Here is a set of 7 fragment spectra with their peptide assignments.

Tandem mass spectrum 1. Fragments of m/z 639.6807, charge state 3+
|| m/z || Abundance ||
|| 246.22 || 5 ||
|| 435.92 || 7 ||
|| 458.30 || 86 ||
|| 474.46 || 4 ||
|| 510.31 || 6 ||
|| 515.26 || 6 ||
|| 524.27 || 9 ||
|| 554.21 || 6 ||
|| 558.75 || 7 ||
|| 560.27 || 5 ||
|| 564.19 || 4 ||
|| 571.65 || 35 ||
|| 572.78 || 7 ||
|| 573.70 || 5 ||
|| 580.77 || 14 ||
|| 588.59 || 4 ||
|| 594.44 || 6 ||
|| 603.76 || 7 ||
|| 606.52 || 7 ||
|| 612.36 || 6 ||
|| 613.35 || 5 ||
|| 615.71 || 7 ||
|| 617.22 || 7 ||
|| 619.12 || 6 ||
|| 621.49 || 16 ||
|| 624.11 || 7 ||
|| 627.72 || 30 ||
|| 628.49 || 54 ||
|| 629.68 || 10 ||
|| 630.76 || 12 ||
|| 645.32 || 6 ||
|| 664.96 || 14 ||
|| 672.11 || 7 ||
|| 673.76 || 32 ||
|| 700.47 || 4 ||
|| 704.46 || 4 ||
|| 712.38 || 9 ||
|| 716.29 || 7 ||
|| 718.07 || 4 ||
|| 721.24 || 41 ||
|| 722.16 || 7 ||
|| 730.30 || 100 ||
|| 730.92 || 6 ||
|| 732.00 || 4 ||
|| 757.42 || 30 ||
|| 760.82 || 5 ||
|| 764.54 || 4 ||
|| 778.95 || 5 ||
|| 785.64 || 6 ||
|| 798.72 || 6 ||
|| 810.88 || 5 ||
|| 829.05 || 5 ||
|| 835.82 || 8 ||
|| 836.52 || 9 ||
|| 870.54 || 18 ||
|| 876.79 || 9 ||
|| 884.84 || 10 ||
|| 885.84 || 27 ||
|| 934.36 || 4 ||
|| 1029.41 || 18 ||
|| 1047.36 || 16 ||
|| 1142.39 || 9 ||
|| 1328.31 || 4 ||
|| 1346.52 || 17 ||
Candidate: ETVSTLVM[+15.9949]GILEGLPDVK (very high)
Cleavages seen: 10 of 17
Fragment annotation: 246.22 [y2], 458.30 [y4], 628.49 [y6], 757.42 [y7], 870.54 [y8], 435.92 [y8++], 594.44 [y11++], 700.47 [y13++], 934.36 [b9], 1047.36 [b10], 524.27 [b10++], 580.77 [b11++], 645.32 [b12++], 1346.52 [b13], 673.76 [b13++], 778.95 [b15++], 836.52 [b16++], 712.38 [b7-H2O], 1029.41 [b10-H2O], 515.26 [b10-H2O++], 664.96 [b13-H2O++], 721.24 [b14-H2O++], 571.65 [y5 or b11-H2O++], 730.30 [b7 or b14++], 885.84 [b17++ or y17-H2O++], 629.68 [y6 isotope]

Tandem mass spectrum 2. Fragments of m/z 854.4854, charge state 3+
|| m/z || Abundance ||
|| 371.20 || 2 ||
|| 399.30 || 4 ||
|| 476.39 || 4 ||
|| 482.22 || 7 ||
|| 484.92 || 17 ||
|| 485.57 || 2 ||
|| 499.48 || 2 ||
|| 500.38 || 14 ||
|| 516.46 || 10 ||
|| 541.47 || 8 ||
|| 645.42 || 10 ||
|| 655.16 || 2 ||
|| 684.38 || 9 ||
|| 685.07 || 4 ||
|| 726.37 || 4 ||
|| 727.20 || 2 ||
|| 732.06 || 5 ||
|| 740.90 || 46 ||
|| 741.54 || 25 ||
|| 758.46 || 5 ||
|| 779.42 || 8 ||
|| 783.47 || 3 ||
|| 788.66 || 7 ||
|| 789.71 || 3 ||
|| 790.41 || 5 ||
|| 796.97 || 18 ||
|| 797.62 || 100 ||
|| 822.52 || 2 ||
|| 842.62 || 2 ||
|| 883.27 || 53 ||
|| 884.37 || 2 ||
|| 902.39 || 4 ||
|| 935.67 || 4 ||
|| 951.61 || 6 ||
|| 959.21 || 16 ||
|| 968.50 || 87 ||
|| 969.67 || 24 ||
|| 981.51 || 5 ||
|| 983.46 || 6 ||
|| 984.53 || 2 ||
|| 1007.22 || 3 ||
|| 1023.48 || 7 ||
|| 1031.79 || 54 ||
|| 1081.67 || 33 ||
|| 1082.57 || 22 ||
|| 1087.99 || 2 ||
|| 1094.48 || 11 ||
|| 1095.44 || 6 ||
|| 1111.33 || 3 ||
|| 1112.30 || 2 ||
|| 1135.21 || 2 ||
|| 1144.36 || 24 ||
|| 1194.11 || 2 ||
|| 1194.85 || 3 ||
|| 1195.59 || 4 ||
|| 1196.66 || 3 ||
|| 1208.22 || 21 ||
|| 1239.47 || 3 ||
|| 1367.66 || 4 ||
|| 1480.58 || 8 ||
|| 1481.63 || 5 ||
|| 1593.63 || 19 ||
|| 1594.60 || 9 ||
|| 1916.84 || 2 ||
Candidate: IGDITPSIWQQQILPLIEQLQK (very high)
Cleavages seen: 13 of 21
Fragment annotation: 516.46 [y4], 645.42 [y5], 758.46 [y6], 968.50 [y8], 484.92 [y8++], 1081.67 [y9], 541.47 [y9++], 1194.85 [y10], 883.27 [y14++], 1031.79 [y17++], 399.30 [b4], 500.38 [b5], 983.46 [b9], 1239.47 [b11], 1367.66 [b12], 740.90 [b13++], 1593.63 [b14], 959.21 [b17++], 1144.36 [b20++], 1208.22 [b21++], 951.61 [y8-NH3], 482.22 [b5-H2O], 779.42 [b8-H2O], 1094.48 [b10-NH3], 732.06 [b13-H2O++], 788.66 [b14-H2O++], 1135.21 [b20-H2O++], 684.38 [b7 or b12++], 797.62 [b14++ or b8], 969.67 [y8 isotope], 984.53 [b9 isotope], 1082.57 [y9 isotope], 1095.44 [b10-NH3 isotope], 1594.60 [b14 isotope]

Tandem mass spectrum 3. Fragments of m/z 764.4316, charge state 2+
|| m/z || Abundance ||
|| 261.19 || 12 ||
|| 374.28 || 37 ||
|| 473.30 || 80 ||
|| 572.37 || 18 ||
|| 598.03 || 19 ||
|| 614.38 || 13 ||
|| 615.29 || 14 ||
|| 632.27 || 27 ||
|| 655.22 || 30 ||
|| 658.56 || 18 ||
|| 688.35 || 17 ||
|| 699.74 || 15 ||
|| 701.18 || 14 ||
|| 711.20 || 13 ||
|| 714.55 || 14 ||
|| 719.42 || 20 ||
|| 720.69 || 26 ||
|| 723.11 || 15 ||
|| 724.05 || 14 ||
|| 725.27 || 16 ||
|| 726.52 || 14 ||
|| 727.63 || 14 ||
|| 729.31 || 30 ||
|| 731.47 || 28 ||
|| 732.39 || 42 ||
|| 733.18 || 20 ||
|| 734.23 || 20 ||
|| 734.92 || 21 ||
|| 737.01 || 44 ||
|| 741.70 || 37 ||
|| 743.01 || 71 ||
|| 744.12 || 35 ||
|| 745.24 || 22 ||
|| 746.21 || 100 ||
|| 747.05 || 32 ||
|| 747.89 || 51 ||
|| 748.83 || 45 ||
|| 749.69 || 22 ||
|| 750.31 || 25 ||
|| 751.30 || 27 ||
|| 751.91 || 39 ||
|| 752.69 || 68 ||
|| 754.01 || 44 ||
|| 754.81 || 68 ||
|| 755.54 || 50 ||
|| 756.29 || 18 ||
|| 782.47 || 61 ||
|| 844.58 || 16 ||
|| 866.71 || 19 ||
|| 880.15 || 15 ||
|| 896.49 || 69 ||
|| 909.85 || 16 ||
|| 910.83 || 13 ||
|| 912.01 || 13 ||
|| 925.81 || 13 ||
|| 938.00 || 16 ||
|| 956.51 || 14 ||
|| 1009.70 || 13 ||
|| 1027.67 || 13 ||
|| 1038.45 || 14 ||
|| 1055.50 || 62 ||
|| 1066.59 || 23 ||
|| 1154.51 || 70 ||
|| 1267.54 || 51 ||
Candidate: AFDQGLNPIVVINK (very high)
Cleavages seen: 9 of 13
Fragment annotation: 261.19 [y2], 374.28 [y3], 473.30 [y4], 572.37 [y5], 782.47 [y7], 896.49 [y8], 1009.70 [y9], 1066.59 [y10], 598.03 [y11++], 632.27 [b6], 746.21 [b7], 956.51 [b9], 1055.50 [b10], 1154.51 [b11], 1267.54 [b12], 615.29 [b6-NH3], 729.31 [b7-NH3], 1038.45 [b10-NH3], 755.54 [parent-H2O++], 747.05 [b7 isotope]

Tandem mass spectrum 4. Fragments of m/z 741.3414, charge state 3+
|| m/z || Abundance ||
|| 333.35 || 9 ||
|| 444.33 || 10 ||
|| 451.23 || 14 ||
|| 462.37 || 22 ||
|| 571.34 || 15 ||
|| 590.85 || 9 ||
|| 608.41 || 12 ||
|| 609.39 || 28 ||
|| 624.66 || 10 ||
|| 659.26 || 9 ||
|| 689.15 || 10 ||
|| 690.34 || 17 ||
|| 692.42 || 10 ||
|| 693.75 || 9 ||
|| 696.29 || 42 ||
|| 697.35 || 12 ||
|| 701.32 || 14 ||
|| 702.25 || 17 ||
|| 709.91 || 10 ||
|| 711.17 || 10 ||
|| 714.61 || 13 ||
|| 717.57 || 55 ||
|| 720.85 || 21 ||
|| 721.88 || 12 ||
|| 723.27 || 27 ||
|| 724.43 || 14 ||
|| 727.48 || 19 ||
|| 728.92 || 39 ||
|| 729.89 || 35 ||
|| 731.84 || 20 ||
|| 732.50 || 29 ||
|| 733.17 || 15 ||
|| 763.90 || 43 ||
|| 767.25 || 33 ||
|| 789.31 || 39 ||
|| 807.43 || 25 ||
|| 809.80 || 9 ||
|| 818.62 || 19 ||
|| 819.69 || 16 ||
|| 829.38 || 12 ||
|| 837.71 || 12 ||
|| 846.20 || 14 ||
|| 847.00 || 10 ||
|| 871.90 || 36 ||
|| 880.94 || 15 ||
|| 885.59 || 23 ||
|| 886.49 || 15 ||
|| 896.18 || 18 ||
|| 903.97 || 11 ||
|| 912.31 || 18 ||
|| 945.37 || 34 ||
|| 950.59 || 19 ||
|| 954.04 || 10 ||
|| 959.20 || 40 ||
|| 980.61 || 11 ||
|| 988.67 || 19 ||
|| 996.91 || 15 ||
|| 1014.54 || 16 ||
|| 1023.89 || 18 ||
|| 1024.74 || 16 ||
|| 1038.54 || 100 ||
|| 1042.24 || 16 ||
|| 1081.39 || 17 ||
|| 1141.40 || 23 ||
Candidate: DMGQEEVGPVVGEQASFEWK (very high)
Cleavages seen: 11 of 19
Fragment annotation: 333.35 [y2], 462.37 [y3], 609.39 [y4], 696.29 [y5], 1081.39 [y9], 689.15 [y12++], 717.57 [y13++], 896.18 [y16++], 988.67 [y18++], 690.34 [b6], 789.31 [b7], 846.20 [b8], 1141.40 [b11], 571.34 [b11++], 763.90 [b15++], 807.43 [b16++], 880.94 [b17++], 945.37 [b18++], 1038.54 [b19++], 871.90 [b17-H2O++], 590.85 [y10++ or b12-H2O++], 767.25 [y6 or y14++], 697.35 [y5 isotope]

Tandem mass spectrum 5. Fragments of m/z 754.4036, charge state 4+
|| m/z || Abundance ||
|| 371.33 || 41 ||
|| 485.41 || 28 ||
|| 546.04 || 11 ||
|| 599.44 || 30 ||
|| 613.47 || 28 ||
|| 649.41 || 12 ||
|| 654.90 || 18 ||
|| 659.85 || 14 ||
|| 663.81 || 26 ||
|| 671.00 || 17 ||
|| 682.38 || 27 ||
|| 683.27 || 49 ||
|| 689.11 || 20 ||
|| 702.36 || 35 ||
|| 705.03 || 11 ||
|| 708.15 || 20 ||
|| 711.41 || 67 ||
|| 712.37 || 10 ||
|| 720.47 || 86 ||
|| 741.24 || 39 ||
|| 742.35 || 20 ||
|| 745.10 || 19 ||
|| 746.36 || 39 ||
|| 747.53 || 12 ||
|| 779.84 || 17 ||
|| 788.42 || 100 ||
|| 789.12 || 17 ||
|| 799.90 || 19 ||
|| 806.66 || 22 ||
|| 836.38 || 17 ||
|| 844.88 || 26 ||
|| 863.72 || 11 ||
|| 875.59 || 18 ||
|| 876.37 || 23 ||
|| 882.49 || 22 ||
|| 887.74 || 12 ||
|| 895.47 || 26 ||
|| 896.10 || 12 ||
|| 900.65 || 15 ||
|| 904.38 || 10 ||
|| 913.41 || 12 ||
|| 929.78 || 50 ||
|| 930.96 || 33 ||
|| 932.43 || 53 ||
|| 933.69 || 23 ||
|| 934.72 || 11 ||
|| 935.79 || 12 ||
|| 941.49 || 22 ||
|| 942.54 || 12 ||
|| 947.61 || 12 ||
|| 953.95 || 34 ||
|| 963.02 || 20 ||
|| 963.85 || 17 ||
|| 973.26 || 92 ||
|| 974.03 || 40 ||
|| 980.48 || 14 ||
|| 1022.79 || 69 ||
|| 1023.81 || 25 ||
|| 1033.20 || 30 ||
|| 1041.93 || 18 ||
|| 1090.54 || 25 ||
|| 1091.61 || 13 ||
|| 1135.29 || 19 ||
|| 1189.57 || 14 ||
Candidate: ELTAGDKVGIAVATIATDVVSAGEFNNPVR (very high)
Cleavages seen: 13 of 29
Fragment annotation: 371.33 [y3], 485.41 [y4], 599.44 [y5], 746.36 [y6], 875.59 [y7], 932.43 [y8], 1090.54 [y10], 546.04 [y10++], 1189.57 [y11], 702.36 [y13++], 788.42 [y15++], 844.88 [y16++], 895.47 [y17++], 980.48 [y19++], 613.47 [b13++], 720.47 [b15++], 806.66 [b17++], 913.41 [b19++], 1135.29 [b24++], 1033.20 [b22-H2O++], 747.53 [y6 isotope], 1091.61 [y10 isotope]

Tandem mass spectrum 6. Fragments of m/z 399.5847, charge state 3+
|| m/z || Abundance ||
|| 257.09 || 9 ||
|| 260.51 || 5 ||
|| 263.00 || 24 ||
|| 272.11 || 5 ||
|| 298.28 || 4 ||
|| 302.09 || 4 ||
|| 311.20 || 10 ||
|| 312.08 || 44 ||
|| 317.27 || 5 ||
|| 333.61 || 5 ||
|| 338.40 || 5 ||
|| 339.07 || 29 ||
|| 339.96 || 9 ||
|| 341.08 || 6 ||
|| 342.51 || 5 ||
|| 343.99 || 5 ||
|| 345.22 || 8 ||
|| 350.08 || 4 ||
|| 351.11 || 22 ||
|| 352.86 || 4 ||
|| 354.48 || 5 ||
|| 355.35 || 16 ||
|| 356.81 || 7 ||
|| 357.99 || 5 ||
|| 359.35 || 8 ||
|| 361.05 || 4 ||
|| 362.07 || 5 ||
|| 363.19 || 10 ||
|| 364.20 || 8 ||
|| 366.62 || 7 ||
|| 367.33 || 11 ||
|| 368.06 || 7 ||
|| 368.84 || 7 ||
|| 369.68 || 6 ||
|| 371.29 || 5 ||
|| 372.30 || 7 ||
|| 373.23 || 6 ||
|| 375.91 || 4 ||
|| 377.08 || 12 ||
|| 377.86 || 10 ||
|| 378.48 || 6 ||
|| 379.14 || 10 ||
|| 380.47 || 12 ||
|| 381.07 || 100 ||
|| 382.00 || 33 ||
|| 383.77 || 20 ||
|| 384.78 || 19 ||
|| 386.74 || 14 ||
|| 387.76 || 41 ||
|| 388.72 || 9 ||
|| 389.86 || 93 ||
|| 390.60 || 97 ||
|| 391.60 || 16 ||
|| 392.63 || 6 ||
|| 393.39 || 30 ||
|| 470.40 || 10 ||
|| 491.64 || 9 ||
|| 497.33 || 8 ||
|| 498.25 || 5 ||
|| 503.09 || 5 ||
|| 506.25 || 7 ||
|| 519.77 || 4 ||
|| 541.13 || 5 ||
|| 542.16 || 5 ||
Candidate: KQLATANPLLK (high)
Cleavages seen: 2 of 10
Fragment annotation: 470.40 [y4], 257.09 [b2], 355.35 [b7-H2O++ or y3-H2O]

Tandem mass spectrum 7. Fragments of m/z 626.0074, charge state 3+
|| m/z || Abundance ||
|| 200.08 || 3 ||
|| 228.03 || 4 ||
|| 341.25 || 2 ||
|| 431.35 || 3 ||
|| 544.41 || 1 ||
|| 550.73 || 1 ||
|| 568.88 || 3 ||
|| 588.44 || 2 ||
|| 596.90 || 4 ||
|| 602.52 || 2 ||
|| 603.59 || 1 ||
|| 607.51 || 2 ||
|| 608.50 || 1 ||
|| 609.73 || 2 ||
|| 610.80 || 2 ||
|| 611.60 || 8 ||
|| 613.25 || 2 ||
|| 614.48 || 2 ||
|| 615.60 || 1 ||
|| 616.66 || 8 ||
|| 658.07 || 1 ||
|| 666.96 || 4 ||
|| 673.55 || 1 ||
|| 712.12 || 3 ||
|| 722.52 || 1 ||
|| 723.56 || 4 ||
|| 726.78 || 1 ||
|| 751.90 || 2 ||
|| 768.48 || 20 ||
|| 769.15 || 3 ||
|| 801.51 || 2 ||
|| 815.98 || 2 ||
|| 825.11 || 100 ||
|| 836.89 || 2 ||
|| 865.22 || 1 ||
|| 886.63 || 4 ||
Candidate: NIILDDLKDYELGVAGK (very high)
Cleavages seen: 8 of 16
Fragment annotation: 431.35 [y5], 596.90 [y11++], 712.12 [y13++], 768.48 [y14++], 825.11 [y15++], 228.03 [b2], 341.25 [b3], 666.96 [b11++], 723.56 [b12++], 801.51 [b14++], 836.89 [b15++], 200.08 [a2]

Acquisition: Species in the dataset: Bathymodiolus thermophilus and Bathymodiolus azoricus. Cleaved with trypsin. MS2 resolution: low (0.5 m/z tolerance).